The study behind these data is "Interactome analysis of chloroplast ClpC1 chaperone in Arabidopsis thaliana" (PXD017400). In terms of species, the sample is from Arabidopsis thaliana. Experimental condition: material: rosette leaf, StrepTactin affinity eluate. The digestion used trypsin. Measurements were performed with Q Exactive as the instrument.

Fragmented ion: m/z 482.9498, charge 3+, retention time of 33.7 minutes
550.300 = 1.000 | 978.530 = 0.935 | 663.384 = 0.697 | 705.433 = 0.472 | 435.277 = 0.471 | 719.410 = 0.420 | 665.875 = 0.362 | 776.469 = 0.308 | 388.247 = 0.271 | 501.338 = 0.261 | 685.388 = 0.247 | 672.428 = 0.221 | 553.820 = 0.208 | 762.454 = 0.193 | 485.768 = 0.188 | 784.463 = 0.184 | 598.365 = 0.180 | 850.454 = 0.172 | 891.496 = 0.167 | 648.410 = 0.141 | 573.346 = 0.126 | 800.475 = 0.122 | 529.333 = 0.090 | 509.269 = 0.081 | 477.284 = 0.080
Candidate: VQLKSEVLDFIR
Reliability: 99%
Competing matches: none found
Mods: none
Precursor mass error: +2.3 ppm
Intensity explained: 59%
Cleavages seen: 7 of 11
From protein: 26S proteasome non-ATPase regulatory subunit 6 homolog (RPN7, Q93Y35)
Species: Arabidopsis thaliana
Stretches of unproven order: V1-L3, F10-R12
Peaks accounted for:
ion	m/z
y4	550.300
y8	978.530
y5	663.384
y3	435.277
y11-NH3++	665.875
b6	685.388
y9++	553.820
y6	762.454
b7	784.463
y7	891.496
Probably co-isolated: FLKPSVAGFLLQK [z=3] - b5 573.346, y5 648.410, y6 705.433, y7 776.469, b8 800.475